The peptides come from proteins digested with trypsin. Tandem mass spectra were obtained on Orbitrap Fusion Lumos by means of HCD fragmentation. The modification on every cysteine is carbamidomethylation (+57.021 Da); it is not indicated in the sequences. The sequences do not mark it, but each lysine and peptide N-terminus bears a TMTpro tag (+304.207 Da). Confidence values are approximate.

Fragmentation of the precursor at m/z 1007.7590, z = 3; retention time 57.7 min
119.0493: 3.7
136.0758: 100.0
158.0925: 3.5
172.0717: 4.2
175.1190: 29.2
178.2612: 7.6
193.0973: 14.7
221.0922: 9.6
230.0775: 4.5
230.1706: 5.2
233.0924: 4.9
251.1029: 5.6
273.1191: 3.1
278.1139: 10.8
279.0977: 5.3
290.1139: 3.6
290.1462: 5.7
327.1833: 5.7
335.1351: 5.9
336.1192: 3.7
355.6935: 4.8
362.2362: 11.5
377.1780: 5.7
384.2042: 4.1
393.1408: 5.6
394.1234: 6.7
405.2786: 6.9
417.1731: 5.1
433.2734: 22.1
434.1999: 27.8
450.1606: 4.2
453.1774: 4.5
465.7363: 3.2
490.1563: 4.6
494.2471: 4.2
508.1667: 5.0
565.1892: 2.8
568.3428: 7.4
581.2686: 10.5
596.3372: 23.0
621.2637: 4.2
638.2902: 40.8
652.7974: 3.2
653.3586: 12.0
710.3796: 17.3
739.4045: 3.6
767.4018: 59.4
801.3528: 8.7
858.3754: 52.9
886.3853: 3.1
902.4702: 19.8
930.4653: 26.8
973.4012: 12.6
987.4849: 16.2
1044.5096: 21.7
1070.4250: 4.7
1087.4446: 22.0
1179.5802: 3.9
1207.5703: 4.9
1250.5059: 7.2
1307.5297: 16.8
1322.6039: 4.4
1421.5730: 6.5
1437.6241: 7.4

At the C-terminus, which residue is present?
R (arginine).

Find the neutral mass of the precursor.
A neutral mass of 3020.255 Da follows from (m/z − 1.00728) × 3.

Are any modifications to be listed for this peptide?
The answer is no.

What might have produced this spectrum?
GAYGGGYGGYDDYNGYNDGYGFGSDR
Assignment confidence: 0.99
Close rivals: none

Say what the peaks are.
y1 175.1190, y2 290.1462, y3 377.1780, y4 434.1999, y5 581.2686, y6 638.2902, y7 801.3528, y8 858.3754, y9 973.4012, y10 1087.4446, y11 1250.5059, y12 1307.5297, y13 1421.5730, b1 362.2362, b2 433.2734, b3 596.3372, b4 653.3586, b5 710.3796, b6 767.4018, b7 930.4653, b8 987.4849, b9 1044.5096, b10 1207.5703, b11 1322.6039, b12 1437.6241, y1-NH3 158.0925, y2-NH3 273.1191, y4-NH3 417.1731, y6-NH3 621.2637, y10-NH3 1070.4250, a2 405.2786, a3 568.3428, a6 739.4045, a7 902.4702, a10 1179.5802, int(NG) 172.0717, int(YG-CO) 193.0973, int(YG) 221.0922, int(ND) 230.0775, int(YD-CO) 251.1029, int(YN) 278.1139, int(YD) 279.0977, int(YNG) 335.1351, int(GYD) 336.1192, int(DYN) 393.1408, int(YDD) 394.1234, int(DYNG) 450.1606, int(DDYN) 508.1667, immonium Y 136.0758

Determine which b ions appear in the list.
b1, b2, b3, b4, b5, b6, b7, b8, b9, b10, b11 and b12.

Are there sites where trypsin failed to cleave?
None.